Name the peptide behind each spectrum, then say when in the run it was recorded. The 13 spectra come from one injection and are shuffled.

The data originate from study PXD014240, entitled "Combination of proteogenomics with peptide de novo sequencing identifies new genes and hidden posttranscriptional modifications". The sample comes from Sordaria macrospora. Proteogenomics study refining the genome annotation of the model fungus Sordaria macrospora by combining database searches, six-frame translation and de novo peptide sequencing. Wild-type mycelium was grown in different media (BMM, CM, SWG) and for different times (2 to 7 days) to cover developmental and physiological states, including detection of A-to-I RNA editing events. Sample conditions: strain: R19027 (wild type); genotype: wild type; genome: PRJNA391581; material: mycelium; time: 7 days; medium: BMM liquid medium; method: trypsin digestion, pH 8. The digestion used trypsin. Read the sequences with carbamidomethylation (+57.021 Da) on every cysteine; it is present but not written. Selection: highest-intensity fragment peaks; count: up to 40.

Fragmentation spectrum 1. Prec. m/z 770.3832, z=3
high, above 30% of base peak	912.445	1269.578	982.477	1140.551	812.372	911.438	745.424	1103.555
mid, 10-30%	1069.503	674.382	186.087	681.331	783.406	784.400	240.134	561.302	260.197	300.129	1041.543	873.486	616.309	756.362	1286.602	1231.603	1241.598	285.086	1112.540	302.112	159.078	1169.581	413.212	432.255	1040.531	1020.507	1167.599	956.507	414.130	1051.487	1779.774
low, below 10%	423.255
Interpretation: [Gln->pyro-Glu]-QTRPQSMVASAEKESAMAYIK, probability 99%
Ions assigned:
* 260.197 = y2
* 423.255 = y3
* 783.406 = y7
* 912.445 = y8
* 1040.531 = y9
* 1169.581 = y10
* 681.331 = b6
* 812.372 = b7
* 911.438 = b8
* 982.477 = b9
* 1069.503 = b10
* 1140.551 = b11
* 1269.578 = b12
* 1051.487 = b10-H2O
* 1241.598 = a12
* 1041.543 = y9 13C
Elution time: 49.9 minutes

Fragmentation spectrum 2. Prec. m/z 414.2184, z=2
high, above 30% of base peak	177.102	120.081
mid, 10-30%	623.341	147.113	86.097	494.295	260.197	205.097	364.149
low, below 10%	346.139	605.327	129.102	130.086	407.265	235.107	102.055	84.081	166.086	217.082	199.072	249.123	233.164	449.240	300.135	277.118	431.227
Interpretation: GFESFIK, probability 99%
Ions assigned:
* 147.113 = y1
* 260.197 = y2
* 407.265 = y3
* 494.295 = y4
* 623.341 = y5
* 205.097 = b2
* 129.102 = y1-H2O
* 130.086 = y1-NH3
* 605.327 = y5-H2O
* 177.102 = a2
* 199.072 = internal-ES-H2O
* 217.082 = internal-ES
* 235.107 = internal-SF
* 249.123 = internal-FE-CO
* 277.118 = internal-FE
* 346.139 = internal-FES-H2O
* 364.149 = internal-FES
* 84.081 = imm. K-NH3
* 86.097 = imm. L/I
* 102.055 = imm. E
* 120.081 = imm. F
Elution time: 43.4 minutes

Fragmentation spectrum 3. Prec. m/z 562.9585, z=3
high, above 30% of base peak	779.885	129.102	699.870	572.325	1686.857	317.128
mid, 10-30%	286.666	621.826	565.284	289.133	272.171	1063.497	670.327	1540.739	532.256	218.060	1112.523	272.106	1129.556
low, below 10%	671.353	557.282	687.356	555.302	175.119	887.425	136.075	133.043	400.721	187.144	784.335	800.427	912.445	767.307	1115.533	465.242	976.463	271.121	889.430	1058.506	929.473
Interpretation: KCGVIAEEIDSGRPR, probability 99%
Ions assigned:
* 175.119 = y1
* 272.171 = y2
* 572.325 = y5
* 286.666 = y5++
* 687.356 = y6
* 800.427 = y7
* 400.721 = y7++
* 929.473 = y8
* 465.242 = y8++
* 1058.506 = y9
* 1129.556 = y10
* 565.284 = y10++
* 621.826 = y11++
* 671.353 = y12++
* 699.870 = y13++
* 779.885 = y14++
* 289.133 = b2
* 887.425 = b8
* 1115.533 = b10
* 555.302 = y5-NH3
* 670.327 = y6-NH3
* 912.445 = y8-NH3
* 1112.523 = y10-NH3
* 1540.739 = y14-H2O
* 271.121 = b2-H2O
* 272.106 = b2-NH3
* 557.282 = precursor-NH3+++
* 1686.857 = precursor
* 218.060 = internal-CG
* 317.128 = internal-CGV
* 133.043 = imm. C(cam)
Elution time: 19.1 minutes

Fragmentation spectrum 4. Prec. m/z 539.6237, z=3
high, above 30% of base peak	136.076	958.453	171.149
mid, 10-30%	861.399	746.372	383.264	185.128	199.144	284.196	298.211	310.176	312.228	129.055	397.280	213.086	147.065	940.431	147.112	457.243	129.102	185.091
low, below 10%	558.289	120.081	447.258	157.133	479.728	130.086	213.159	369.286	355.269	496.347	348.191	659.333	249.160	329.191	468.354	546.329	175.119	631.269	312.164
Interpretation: VVLALYPDSTTFYK, probability 99%
Ions assigned:
* 147.112 = y1
* 310.176 = y2
* 457.243 = y3
* 558.289 = y4
* 659.333 = y5
* 746.372 = y6
* 861.399 = y7
* 958.453 = y8
* 479.728 = y8++
* 199.144 = b2
* 312.228 = b3
* 383.264 = b4
* 496.347 = b5
* 129.102 = y1-H2O
* 130.086 = y1-NH3
* 940.431 = y8-H2O
* 171.149 = a2
* 355.269 = a4
* 468.354 = a5
* 157.133 = internal-LA-CO
* 185.091 = internal-PD-CO
* 185.128 = internal-LA
* 213.086 = internal-PD
* 213.159 = internal-VL
* 284.196 = internal-VLA
* 298.211 = internal-LAL
* 348.191 = internal-ALY
* 397.280 = internal-VLAL
* 120.081 = imm. F
* 136.076 = imm. Y
Elution time: 71.4 minutes

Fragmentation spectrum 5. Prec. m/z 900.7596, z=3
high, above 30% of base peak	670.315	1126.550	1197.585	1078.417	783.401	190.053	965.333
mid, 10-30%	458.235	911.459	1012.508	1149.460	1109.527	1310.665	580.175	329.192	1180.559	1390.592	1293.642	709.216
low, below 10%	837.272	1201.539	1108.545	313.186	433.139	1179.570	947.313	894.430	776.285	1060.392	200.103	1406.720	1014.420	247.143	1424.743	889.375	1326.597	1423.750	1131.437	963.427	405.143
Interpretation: [Acetyl]-M[Oxidation]DQM[Oxidation]EQQLAQLLANTQLPDEGPR, probability 99%
Ions assigned:
* 329.192 = y3
* 458.235 = y4
* 670.315 = y6
* 783.401 = y7
* 911.459 = y8
* 1012.508 = y9
* 1126.550 = y10
* 1197.585 = y11
* 1310.665 = y12
* 1423.750 = y13
* 190.053 = b1
* 433.139 = b3
* 580.175 = b4
* 709.216 = b5
* 837.272 = b6
* 965.333 = b7
* 1078.417 = b8
* 1149.460 = b9
* 1390.592 = b11
* 894.430 = y8-NH3
* 1108.545 = y10-H2O
* 1109.527 = y10-NH3
* 1179.570 = y11-H2O
* 1180.559 = y11-NH3
* 1293.642 = y12-NH3
* 1406.720 = y13-NH3
* 947.313 = b7-H2O
* 1014.420 = b8-CH4SO
* 1131.437 = b9-H2O
* 1326.597 = b11-CH4SO
* 405.143 = a3
* 200.103 = internal-AQ
* 313.186 = internal-QLA
* 1424.743 = y13 13C
Elution time: 102.6 minutes

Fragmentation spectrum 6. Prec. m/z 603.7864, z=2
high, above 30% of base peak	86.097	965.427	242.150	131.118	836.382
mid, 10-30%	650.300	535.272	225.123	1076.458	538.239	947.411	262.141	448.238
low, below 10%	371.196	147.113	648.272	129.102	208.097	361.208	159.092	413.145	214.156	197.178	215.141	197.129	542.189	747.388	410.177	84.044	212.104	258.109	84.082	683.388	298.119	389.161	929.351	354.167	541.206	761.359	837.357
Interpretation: LQEWDSSVDK, probability 99%
Ions assigned:
* 147.113 = y1
* 262.141 = y2
* 361.208 = y3
* 448.238 = y4
* 535.272 = y5
* 650.300 = y6
* 836.382 = y7
* 965.427 = y8
* 242.150 = b2
* 371.196 = b3
* 129.102 = y1-H2O
* 410.177 = y7-NH3++
* 947.411 = y8-H2O
* 1076.458 = y9-NH3
* 538.239 = y9-H2O++
* 225.123 = b2-NH3
* 354.167 = b3-NH3
* 214.156 = a2
* 258.109 = internal-QE
* 84.044 = imm. E-H2O
* 84.082 = imm. K-NH3
* 86.097 = imm. L/I
* 159.092 = imm. W
Elution time: 27.6 minutes

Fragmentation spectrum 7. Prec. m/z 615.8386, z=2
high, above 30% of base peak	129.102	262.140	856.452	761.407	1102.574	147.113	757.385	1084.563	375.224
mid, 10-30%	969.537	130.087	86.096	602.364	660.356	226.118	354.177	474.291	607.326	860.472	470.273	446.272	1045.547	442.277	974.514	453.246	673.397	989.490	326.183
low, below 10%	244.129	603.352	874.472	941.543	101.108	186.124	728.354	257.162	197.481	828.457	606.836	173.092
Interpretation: KGANVTGEVLDK, probability 99%
Ions assigned:
* 147.113 = y1
* 262.140 = y2
* 375.224 = y3
* 474.291 = y4
* 660.356 = y6
* 761.407 = y7
* 860.472 = y8
* 974.514 = y9
* 1045.547 = y10
* 1102.574 = y11
* 186.124 = b2
* 257.162 = b3
* 470.273 = b5
* 757.385 = b8
* 856.452 = b9
* 969.537 = b10
* 1084.563 = b11
* 129.102 = y1-H2O
* 130.087 = y1-NH3
* 244.129 = y2-H2O
* 354.177 = b4-NH3
* 453.246 = b5-NH3
* 101.108 = a1
* 442.277 = a5
* 828.457 = a9
* 941.543 = a10
* 606.836 = precursor-H2O++
* 607.326 = precursor-NH3++
* 86.096 = imm. L/I
Elution time: 12.7 minutes

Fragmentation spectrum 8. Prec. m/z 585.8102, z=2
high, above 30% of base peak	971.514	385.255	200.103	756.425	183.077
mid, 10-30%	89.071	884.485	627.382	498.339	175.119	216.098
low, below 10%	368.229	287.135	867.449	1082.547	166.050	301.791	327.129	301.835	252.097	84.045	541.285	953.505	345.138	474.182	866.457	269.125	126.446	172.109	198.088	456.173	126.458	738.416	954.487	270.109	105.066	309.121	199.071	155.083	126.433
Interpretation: AQSQEEIPLR, probability 99%
Ions assigned:
* 175.119 = y1
* 385.255 = y3
* 498.339 = y4
* 627.382 = y5
* 756.425 = y6
* 884.485 = y7
* 971.514 = y8
* 200.103 = b2
* 287.135 = b3
* 368.229 = y3-NH3
* 738.416 = y6-H2O
* 867.449 = y7-NH3
* 953.505 = y8-H2O
* 954.487 = y8-NH3
* 1082.547 = y9-NH3
* 541.285 = y9-H2O++
* 183.077 = b2-NH3
* 269.125 = b3-H2O
* 270.109 = b3-NH3
* 172.109 = a2
* 198.088 = internal-QS-H2O
* 216.098 = internal-QS
* 327.129 = internal-SQE-H2O
* 345.138 = internal-SQE
* 474.182 = internal-SQEE
* 84.045 = imm. E-H2O
Elution time: 26.4 minutes

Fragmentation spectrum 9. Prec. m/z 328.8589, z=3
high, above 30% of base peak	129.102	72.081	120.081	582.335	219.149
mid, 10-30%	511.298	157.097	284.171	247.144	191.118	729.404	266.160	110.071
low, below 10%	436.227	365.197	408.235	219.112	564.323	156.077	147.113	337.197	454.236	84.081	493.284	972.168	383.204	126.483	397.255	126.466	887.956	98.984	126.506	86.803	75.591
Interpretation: GVVFAGGIHK, probability 99%
Ions assigned:
* 147.113 = y1
* 284.171 = y2
* 397.255 = y3
* 511.298 = y5
* 582.335 = y6
* 729.404 = y7
* 157.097 = b2
* 266.160 = y2-H2O
* 129.102 = a2
* 191.118 = internal-FA-CO
* 219.112 = internal-FA
* 219.149 = internal-VF-CO
* 247.144 = internal-VF
* 72.081 = imm. V
* 84.081 = imm. K-NH3
* 110.071 = imm. H
* 120.081 = imm. F
Elution time: 20.7 minutes

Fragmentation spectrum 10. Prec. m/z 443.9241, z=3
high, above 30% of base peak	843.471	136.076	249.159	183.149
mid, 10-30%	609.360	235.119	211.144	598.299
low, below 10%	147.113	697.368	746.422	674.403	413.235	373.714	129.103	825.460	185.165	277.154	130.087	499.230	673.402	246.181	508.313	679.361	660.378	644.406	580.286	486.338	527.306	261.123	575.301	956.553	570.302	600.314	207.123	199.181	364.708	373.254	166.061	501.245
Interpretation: IYPLPHTYVVK, probability 99%
Ions assigned:
* 147.113 = y1
* 246.181 = y2
* 508.313 = y4
* 609.360 = y5
* 746.422 = y6
* 373.714 = y6++
* 843.471 = y7
* 956.553 = y8
* 527.306 = y9++
* 277.154 = b2
* 129.103 = y1-H2O
* 130.087 = y1-NH3
* 364.708 = y6-H2O++
* 825.460 = y7-H2O
* 413.235 = y7-H2O++
* 249.159 = a2
* 183.149 = internal-PL-CO
* 207.123 = internal-PH-CO
* 211.144 = internal-PL
* 235.119 = internal-PH
* 261.123 = internal-YP
* 499.230 = internal-PHTY
* 501.245 = internal-HTYV
* 598.299 = internal-PHTYV
* 697.368 = internal-PHTYVV
* 136.076 = imm. Y
Elution time: 39.8 minutes

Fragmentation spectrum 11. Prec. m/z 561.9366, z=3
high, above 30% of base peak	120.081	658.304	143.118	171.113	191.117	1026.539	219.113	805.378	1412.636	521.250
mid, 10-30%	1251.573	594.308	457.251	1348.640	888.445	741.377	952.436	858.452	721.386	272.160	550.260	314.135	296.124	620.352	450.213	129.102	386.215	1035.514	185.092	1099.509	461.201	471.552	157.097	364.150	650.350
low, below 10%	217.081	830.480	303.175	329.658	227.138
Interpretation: GLTPSEFFFHAM[Oxidation]AGR, probability 99%
Ions assigned:
* 303.175 = y3
* 450.213 = y4
* 521.250 = y5
* 658.304 = y6
* 329.658 = y6++
* 805.378 = y7
* 952.436 = y8
* 1099.509 = y9
* 550.260 = y9++
* 1412.636 = y12
* 471.552 = y12+++
* 171.113 = b2
* 272.160 = b3
* 386.215 = y4-CH4SO
* 457.251 = y5-CH4SO
* 594.308 = y6-CH4SO
* 741.377 = y7-CH4SO
* 888.445 = y8-CH4SO
* 1035.514 = y9-CH4SO
* 1348.640 = y12-CH4SO
* 143.118 = a2
* 157.097 = internal-PS-CO
* 185.092 = internal-PS
* 217.081 = internal-SE
* 296.124 = internal-PSE-H2O
* 314.135 = internal-PSE
* 364.150 = internal-SEF
* 461.201 = internal-PSEF
* 120.081 = imm. F
Elution time: 60.5 minutes

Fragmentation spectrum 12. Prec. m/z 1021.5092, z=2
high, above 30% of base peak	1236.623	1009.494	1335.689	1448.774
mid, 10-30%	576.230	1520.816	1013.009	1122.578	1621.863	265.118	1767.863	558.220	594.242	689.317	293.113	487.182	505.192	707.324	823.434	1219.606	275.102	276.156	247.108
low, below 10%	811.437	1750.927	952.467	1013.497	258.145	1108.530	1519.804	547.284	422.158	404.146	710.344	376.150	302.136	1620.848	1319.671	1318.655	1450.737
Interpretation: EYETALVNLGELYRDEK, probability 99%
Ions assigned:
* 276.156 = y2
* 547.284 = y4
* 710.344 = y5
* 823.434 = y6
* 952.467 = y7
* 1009.494 = y8
* 1122.578 = y9
* 1236.623 = y10
* 1335.689 = y11
* 1448.774 = y12
* 1519.804 = y13
* 1620.848 = y14
* 293.113 = b2
* 422.158 = b3
* 594.242 = b5
* 707.324 = b6
* 258.145 = y2-H2O
* 1318.655 = y11-NH3
* 275.102 = b2-H2O
* 404.146 = b3-H2O
* 505.192 = b4-H2O
* 576.230 = b5-H2O
* 689.317 = b6-H2O
* 265.118 = a2
* 302.136 = internal-ETA
Elution time: 65.9 minutes

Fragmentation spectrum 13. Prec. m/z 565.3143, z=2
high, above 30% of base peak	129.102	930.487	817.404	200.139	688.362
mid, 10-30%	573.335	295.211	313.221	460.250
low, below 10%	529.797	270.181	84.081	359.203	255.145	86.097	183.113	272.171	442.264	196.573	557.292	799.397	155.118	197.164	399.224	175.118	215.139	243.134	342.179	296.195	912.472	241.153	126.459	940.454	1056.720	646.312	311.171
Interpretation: AKLEDLTSPR, probability 99%
Ions assigned:
* 175.118 = y1
* 272.171 = y2
* 359.203 = y3
* 460.250 = y4
* 573.335 = y5
* 688.362 = y6
* 817.404 = y7
* 930.487 = y8
* 529.797 = y9++
* 200.139 = b2
* 313.221 = b3
* 442.264 = b4
* 557.292 = b5
* 255.145 = y2-NH3
* 342.179 = y3-NH3
* 799.397 = y7-H2O
* 912.472 = y8-H2O
* 183.113 = b2-NH3
* 295.211 = b3-H2O
* 296.195 = b3-NH3
* 215.139 = internal-LT
* 243.134 = internal-LE
* 399.224 = internal-LTSP
* 84.081 = imm. K-NH3
* 86.097 = imm. L/I
Elution time: 18.8 minutes